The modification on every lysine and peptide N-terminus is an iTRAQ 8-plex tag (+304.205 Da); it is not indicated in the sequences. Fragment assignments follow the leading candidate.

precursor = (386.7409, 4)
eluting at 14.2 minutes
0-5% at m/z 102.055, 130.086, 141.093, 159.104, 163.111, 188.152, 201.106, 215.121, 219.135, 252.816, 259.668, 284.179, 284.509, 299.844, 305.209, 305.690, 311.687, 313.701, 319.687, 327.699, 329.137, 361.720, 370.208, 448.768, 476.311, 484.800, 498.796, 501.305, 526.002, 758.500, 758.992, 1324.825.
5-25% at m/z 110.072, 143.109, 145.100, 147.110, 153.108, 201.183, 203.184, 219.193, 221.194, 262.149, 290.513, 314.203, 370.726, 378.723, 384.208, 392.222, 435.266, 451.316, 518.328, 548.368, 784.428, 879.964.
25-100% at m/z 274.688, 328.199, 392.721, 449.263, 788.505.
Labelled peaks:
451.316 y1 +K
548.368 y2 +P
274.688 y2²⁺
518.328 b2 +GR
259.668 b2²⁺
328.199 b3²⁺ +H
219.135 b3³⁺
784.428 b4 +E
392.721 b4²⁺
262.149 b4³⁺
449.263 b5²⁺ +I
299.844 b5³⁺
498.796 b6²⁺ +V
501.305 b2-NH3
319.687 b3-NH3²⁺
384.208 b4-NH3²⁺
102.055 immonium E
110.072 immonium H
305.209 cleaved tag
Best hit: GRHEIVPK (95%)
Mods: only the fixed ones
Elemental formula: C55[13C]14H118N20[15N]2O17
Monoisotopic mass: 1542.9456 Da
Precursor mass error: -7.2 ppm
Bond coverage: 6 of 7
Stretches of unproven order: G1-R2

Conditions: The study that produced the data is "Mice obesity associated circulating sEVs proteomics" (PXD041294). Conditions of this sample: organism: Mus musculus; strain: C57BL/6; material: circulating small extracellular vesicles from blood; extract: ultracentrifugation-purified small extracellular vesicles, tryptic peptides; diet: control diet and high fat diet samples mixed (iTRAQ). Proteins were subjected to digestion with trypsin. Acquisition was done on Q Exactive.